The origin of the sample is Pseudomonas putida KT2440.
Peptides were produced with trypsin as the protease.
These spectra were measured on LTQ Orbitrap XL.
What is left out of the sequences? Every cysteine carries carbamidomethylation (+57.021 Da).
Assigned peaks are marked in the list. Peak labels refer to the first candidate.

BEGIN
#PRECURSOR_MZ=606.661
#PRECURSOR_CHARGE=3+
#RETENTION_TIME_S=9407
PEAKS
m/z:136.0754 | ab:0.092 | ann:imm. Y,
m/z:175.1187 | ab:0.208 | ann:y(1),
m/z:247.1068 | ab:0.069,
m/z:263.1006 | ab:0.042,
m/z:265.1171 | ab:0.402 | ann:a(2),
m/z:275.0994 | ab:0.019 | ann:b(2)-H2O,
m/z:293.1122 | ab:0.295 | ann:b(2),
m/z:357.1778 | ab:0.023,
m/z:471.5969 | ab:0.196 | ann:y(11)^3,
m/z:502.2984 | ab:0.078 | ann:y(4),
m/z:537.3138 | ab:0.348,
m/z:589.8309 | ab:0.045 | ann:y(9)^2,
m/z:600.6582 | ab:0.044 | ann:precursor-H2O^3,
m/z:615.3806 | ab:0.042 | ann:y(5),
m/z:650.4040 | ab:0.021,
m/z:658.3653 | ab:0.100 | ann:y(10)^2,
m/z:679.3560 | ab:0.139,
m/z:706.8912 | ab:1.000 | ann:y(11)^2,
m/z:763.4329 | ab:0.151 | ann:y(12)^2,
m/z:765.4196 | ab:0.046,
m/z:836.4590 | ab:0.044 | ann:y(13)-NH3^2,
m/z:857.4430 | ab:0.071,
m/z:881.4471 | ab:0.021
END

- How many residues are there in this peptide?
  The peptide is 14 residues long.

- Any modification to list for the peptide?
  Negative.

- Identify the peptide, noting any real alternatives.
  EYLPHRYPFLLVDR [confident]